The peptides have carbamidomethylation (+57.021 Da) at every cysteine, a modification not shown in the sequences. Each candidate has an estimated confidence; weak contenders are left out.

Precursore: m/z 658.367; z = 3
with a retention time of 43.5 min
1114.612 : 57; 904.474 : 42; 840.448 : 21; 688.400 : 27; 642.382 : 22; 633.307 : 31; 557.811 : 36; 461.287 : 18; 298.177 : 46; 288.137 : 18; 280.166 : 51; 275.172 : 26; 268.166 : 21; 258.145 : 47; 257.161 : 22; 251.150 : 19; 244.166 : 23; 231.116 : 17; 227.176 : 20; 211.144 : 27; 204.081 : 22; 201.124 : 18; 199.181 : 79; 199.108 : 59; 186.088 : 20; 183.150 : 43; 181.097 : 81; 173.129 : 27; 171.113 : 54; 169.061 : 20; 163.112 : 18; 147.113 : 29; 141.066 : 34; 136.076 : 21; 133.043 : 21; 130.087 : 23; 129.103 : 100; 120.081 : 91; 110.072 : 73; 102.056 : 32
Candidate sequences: {"ILPTVMGFPLSEGKLDQK": 0.90}
Mods: none
Chemical formula: C90H149N21O26S
Bond coverage: 6 of 17
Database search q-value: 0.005
Protein: Carboxylic ester hydrolase (LOC100050685, A0A9L0SFT5)
Position in protein: 345-362
Cleavage: one end was not made by the enzyme
Residues the ladder does not order: P3-F8, P9-L10, S11-E12, G13-D16
Annotated peaks: 147.113 -> y1, 275.172 -> y2, 688.400 -> y6, 904.474 -> y8, 1114.612 -> y10, 557.811 -> y10++, 227.176 -> b2, 129.103 -> y1-H2O, 130.087 -> y1-NH3, 257.161 -> y2-H2O, 258.145 -> y2-NH3, 199.181 -> a2, 280.166 -> internal PTV-H2O, 288.137 -> internal VMG, 298.177 -> internal PTV, 633.307 -> internal PTVMGF, 102.056 -> imm. E, 120.081 -> imm. F

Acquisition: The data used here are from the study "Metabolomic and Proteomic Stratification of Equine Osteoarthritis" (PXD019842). Taxonomy: Equus caballus. Sample details: material: synovial fluid; extract: native (no depletion). The protein sample was treated with trypsin for digestion. Measured on Q Exactive.